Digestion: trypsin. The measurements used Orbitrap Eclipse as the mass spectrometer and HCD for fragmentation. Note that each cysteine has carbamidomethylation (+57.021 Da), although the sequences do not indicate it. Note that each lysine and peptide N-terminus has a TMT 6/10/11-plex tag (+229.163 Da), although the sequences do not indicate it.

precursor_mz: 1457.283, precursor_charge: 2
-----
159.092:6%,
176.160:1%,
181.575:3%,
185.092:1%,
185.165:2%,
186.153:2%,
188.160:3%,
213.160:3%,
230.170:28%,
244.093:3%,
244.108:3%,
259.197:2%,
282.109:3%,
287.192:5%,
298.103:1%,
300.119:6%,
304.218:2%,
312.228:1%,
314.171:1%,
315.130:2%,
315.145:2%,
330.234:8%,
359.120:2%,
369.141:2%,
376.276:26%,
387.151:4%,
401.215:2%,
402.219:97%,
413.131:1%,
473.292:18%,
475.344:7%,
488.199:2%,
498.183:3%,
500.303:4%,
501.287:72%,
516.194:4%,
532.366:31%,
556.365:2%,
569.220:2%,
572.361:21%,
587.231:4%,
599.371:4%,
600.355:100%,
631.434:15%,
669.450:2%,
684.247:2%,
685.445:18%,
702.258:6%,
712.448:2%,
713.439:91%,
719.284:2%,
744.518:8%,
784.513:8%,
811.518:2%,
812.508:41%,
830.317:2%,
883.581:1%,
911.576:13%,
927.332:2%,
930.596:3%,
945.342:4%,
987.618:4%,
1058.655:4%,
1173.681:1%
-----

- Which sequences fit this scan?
    GDVVLVVPSDSEADQDAGWLVGVK, probability 99%

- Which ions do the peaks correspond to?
  600.36 b4 | 402.22 b2 | 713.44 b5 | 501.29 b3 | 812.51 b6 | 532.37 y3 | 230.17 whole tag | 376.28 y1 | 572.36 a4 | 473.29 a3 | 685.45 a5 | 631.43 y4 | 911.58 b7 | 744.52 y5 | 784.51 a6 | 475.34 y2 | 300.12 PSD internal | 159.09 imm. W | 287.19 b1 | 1058.66 y8 | 516.19 PSDSE internal | 987.62 y7 | 387.15 PSDS internal | 587.23 PSDSEA internal | 244.11 GW internal | 244.09 DQ internal | 213.16 VL internal | 930.60 y6 | 282.11 PSD-H2O internal | 315.15 AGW internal | 185.17 VL-CO internal | 315.13 ADQ internal | 359.12 DQD internal | 259.20 a1 | 312.23 VVL internal | 185.09 PS internal | 883.58 a7 | 314.17 DVV internal | 1173.68 y9

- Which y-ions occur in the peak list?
  y1, y2, y3, y4, y5, y6, y7, y8 and y9.